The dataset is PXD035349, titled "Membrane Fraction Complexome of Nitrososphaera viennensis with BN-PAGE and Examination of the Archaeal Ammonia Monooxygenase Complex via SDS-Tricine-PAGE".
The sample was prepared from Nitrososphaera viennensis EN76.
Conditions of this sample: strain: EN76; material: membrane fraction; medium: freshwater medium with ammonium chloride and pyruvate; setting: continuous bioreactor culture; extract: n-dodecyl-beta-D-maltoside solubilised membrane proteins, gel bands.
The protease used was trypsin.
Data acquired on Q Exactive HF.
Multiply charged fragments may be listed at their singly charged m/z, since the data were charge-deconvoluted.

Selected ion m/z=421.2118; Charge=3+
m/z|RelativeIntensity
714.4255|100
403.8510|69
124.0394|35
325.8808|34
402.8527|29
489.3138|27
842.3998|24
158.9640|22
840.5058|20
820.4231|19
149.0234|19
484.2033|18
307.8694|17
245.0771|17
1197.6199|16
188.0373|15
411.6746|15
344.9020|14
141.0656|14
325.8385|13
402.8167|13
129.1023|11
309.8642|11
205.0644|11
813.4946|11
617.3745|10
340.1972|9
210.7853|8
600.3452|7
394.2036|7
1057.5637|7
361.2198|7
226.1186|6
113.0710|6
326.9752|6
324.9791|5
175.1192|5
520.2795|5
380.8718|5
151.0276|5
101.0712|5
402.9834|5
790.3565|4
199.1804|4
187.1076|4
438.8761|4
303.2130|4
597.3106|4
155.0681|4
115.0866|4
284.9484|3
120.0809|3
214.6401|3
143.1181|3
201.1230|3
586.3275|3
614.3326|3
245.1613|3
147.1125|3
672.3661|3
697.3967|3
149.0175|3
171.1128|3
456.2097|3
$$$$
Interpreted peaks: y6 at 714.4255, y4 at 489.3138, b5-CH4SO at 484.2033, b2-CH4SO at 141.0656, y1-H2O at 129.1023, b2 at 205.0644, y7 at 813.4946, y5 at 617.3745, y5-NH3 at 600.3452, y9 at 1057.5637, y9-H2O++ at 520.2795, immonium Q at 101.0712, y2 at 303.2130, y4++ at 245.1613, y1 at 147.1125, y6-NH3 at 697.3967
ID: GM[Oxidation]EDVPQSVRK (prob. 99%)
Chemical formula: C51H88N16O19S
Theoretical neutral mass: 1260.6132 Da
Precursor mass error: +0.3 ppm
Explained intensity: 31%
Bond coverage: 7 of 10
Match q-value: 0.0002
Protein match: DUF2070-domain containing protein (NVIE_001540, A0A060HFG8)
Protein positions: 359-369
Observed mass: 1260.614 Da